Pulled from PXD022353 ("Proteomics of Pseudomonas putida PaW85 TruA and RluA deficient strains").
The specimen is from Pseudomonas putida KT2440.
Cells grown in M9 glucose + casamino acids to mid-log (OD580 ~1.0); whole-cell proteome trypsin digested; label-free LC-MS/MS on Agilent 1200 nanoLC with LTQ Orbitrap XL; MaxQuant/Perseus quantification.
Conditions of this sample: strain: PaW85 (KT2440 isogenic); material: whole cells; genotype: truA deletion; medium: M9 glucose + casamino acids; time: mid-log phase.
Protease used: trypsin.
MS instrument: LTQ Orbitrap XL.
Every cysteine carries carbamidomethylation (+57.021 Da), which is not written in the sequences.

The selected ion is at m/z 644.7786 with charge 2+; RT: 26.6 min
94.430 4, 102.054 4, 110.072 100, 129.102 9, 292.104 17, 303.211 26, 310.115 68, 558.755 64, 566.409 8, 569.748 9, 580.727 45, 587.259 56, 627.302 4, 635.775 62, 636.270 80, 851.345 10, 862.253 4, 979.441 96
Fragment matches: y2 303.21 | y8 979.44 | y9^2 558.76 | y10^2 587.26 | b3 310.12 | y1-H2O 129.10 | b3-H2O 292.10 | p-H2O^2 635.78 | p-NH3^2 636.27 | imm. E 102.05 | imm. H 110.07
Candidate: DGHGECCGIRK
Est. probability: 0.90
Modifications: only the fixed ones
Elemental formula: C49H81N19O18S2
Intensity explained: 87%
Bonds covered: 4 of 10
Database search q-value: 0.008
Source protein: Adenosine 5'-phosphosulfate reductase (cysH, Q88KG2)
Protein's organism: Pseudomonas putida
Precursor neutral mass: 1287.543 Da
Order taken from the database: G4-I9, R10-K11